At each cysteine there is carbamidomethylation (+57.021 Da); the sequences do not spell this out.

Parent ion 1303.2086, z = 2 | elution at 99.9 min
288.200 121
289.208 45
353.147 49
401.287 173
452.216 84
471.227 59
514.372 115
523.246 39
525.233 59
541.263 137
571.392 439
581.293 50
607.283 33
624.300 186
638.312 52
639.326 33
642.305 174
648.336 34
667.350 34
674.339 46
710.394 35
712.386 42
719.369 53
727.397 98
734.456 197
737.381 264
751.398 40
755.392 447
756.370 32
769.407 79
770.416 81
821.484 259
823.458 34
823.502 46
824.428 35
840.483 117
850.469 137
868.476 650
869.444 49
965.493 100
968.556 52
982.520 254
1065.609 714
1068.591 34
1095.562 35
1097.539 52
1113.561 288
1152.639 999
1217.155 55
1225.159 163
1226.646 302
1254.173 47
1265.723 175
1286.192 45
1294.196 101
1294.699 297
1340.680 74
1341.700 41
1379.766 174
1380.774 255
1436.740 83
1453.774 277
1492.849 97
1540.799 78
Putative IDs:
1. VGPSEATLLNMLNISPFSYGLIIR [99%]
Precursor error: +1.6 ppm; Share of listed intensity explained: 86%; Precursor neutral mass: 2604.403 Da
Assignments: y_10 at 1152.639, y_9 at 1065.609, b_9 at 868.476, b_8 at 755.392, y_5 at 571.392, b_12 at 1226.646, precursor-NH3++ at 1294.699, b_11 at 1113.561, b_14 at 1453.774, b_8-H2O at 737.381, y_7 at 821.484, y_12 M+1 at 1380.774, b_10 at 982.520, y_6 at 734.456, b_7-H2O at 624.300, y_11 at 1265.723, y_12 at 1379.766, b_7 at 642.305, y_3 at 401.287, y_22++ at 1225.159, b_9-H2O at 850.469, b_6 at 541.263, y_2 at 288.200, a_9 at 840.483, y_4 at 514.372, precursor-H2O++ at 1294.196, b_10-NH3 at 965.493, a_8 at 727.397, y_13 at 1492.849, b_5-H2O at 452.216, b_14-NH3 at 1436.740, b_15 at 1540.799, b_13 at 1340.680, y_8 at 968.556, b_6-H2O at 523.246, y_19++ at 1068.591

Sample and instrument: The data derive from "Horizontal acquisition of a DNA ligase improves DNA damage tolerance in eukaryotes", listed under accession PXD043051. The sample material stems from Adineta vaga. Sample details: material: whole animal soluble protein extract. Peptides were produced with trypsin as the protease. The peptides were measured on timsTOF Pro.